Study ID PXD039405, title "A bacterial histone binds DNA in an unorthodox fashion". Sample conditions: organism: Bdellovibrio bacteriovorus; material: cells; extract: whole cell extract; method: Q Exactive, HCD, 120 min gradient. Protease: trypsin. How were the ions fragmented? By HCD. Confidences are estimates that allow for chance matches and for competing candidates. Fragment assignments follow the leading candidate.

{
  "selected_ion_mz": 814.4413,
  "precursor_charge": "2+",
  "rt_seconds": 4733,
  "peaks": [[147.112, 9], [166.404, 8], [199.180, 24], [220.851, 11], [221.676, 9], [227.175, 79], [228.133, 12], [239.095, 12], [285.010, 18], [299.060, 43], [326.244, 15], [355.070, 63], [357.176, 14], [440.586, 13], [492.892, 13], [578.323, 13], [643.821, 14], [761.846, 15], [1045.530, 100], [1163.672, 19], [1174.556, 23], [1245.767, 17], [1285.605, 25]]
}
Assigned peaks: [(147.112, "y1"), (1045.530, "y9"), (227.175, "b2"), (326.244, "b3"), (1285.605, "y11-17"), (199.180, "a2"), (228.133, "int. VQ"), (357.176, "int. VQE")]
Leading candidate: LLVQEPYHAITTDK (confidence 90%)
Mods: none | Precursor mass error: +3.9 ppm | Intensity explained: 49% | Order not shown by the fragments: Q4-E5, P6-D13